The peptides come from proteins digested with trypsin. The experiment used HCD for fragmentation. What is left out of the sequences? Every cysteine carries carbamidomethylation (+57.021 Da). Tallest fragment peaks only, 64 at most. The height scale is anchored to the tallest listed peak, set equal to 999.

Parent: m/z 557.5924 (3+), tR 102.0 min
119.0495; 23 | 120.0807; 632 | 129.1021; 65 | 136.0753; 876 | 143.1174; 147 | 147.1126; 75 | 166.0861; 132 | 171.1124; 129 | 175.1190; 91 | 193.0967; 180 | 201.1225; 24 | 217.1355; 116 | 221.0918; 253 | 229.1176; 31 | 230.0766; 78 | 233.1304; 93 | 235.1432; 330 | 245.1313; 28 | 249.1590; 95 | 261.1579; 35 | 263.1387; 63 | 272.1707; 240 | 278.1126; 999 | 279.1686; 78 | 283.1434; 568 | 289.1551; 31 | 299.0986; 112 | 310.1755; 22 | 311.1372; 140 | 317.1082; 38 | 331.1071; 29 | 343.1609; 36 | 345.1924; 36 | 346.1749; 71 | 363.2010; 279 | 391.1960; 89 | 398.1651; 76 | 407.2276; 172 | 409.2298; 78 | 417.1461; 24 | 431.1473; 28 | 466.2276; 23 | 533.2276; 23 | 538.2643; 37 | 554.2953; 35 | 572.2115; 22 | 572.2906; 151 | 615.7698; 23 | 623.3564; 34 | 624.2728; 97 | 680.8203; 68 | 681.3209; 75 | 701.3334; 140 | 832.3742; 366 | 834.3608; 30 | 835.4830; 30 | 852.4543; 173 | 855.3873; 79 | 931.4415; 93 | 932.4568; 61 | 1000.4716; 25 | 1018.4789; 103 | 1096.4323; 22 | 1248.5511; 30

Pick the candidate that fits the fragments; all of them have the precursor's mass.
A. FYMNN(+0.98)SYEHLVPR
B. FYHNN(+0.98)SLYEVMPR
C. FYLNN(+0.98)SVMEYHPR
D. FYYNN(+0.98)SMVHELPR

Choice C (FYLNN(+0.98)SVMEYHPR).

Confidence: 85%
Next best: FYLN(+0.98)NSVMEYHPR (15%)
Fragment assignments (top candidate):
175.1190: y1
272.1707: y2
409.2298: y3
572.2906: y4
701.3334: y5
832.3742: y6
931.4415: y7
466.2276: y7²⁺
1018.4789: y8
624.2728: y10²⁺
680.8203: y11²⁺
311.1372: b2
538.2643: b4
1000.4716: y8-H2O
615.7698: y10-NH3²⁺
283.1434: a2
230.0766: int NN(+0.98)
299.0986: int NN(+0.98)S-H2O
317.1082: int NN(+0.98)S
343.1609: int LNN(+0.98)
391.1960: int YLN
120.0807: imm. F
136.0753: imm. Y
681.3209: y11²⁺ 13C